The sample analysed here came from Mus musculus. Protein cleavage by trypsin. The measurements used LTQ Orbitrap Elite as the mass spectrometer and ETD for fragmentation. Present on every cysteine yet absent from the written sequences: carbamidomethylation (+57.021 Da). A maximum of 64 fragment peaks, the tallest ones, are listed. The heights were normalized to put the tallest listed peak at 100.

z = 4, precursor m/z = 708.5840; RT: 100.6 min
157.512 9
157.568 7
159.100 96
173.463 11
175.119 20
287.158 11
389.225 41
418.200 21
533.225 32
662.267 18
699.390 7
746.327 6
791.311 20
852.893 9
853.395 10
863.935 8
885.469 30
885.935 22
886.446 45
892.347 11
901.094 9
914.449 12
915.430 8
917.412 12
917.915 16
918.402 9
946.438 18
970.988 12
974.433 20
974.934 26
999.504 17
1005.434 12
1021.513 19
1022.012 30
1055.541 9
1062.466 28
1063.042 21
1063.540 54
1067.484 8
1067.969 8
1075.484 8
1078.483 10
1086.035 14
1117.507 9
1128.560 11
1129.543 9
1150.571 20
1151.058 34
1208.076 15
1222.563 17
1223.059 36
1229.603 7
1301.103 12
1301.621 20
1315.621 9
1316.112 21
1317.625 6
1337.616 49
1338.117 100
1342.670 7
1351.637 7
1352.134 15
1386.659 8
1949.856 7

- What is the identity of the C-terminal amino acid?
  R (arginine).

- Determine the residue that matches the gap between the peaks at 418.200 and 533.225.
  The spacing of 115.025 matches aspartate (D), whose residue mass is 115.027.

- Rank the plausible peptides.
  NTRNPVWNETLQYHGITEEDMQR, 0.99

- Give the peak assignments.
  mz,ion
1338.12,c22^2 13C
159.10,z1
1337.62,c22^2
389.23,c3
1223.06,z20^2 13C
533.23,z4
1022.01,c17^2 13C
885.47,c7
1062.47,z9
974.93,z16^2 13C
885.94,c14^2
418.20,z3
1150.57,c19^2
791.31,z6
974.43,z16^2
175.12,y1
1021.51,c17^2
662.27,z5
999.50,c8
1222.56,z20^2
917.92,z15^2 13C
1208.08,c20^2
1086.04,c18^2
970.99,c16^2
917.41,z15^2
914.45,c15^2
1005.43,z8
1128.56,c9
892.35,z7
287.16,z2
853.40,z14^2 13C
1078.48,y9
901.09,z22^3
852.89,z14^2
1067.48,z17^2
699.39,c6
1342.67,c11
1229.60,c10